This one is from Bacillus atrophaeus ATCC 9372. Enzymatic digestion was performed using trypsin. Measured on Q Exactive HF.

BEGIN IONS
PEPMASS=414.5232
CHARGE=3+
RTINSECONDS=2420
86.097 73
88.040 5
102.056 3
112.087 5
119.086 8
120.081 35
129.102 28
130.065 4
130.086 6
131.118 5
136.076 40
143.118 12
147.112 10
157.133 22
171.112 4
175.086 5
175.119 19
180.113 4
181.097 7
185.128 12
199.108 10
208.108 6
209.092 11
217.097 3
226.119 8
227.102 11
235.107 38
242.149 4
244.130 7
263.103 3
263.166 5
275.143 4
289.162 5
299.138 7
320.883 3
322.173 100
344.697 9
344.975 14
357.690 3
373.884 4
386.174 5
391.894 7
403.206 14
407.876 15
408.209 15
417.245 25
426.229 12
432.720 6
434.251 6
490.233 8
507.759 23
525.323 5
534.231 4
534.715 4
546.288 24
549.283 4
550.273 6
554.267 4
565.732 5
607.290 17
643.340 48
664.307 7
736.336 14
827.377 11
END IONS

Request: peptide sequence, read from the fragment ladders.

The precursor's neutral mass is 1240.548 Da, given m/z 414.5232 and charge 3+.

Series: y; read from: C-terminus; start: water plus a proton (19.018):
y1 175.119: +156.101 = R
y2 289.162: +114.043 = N
y3 403.206: +114.044 = N
y4 550.273: +147.067 = F
y5 607.290: +57.017 = G
y6 736.336: +129.046 = E
From the final y ion to the full peptide (MH+): 505.22 = an unread stretch

Sequence with mass gaps: {505.22}EGFNNR.

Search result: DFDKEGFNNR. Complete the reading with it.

DFDK accounts for the 505.22 gap (calc. 505.217).
The whole peptide comes to 1240.547 Da, against 1240.548 measured.

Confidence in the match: high, 99%
Annotated peaks: a1 = 88.040 | imm. E = 102.056 | imm. R-NH3 = 112.087 | imm. F = 120.081 | y1 = 175.119 | a2 = 235.107 | b2 = 263.103 | y2 = 289.162 | y3-NH3 = 386.174 | y3 = 403.206 | y7^2 = 432.720 | y8^2 = 490.233 | b9^2 = 534.231 | y4 = 550.273 | y5 = 607.290 | y6 = 736.336
Probable co-eluting peptide: IQAVYDDKMR (3+), giving b2 = 242.149 | y3 = 434.251 | y4 = 549.283 | y5 = 664.307 | y6 = 827.377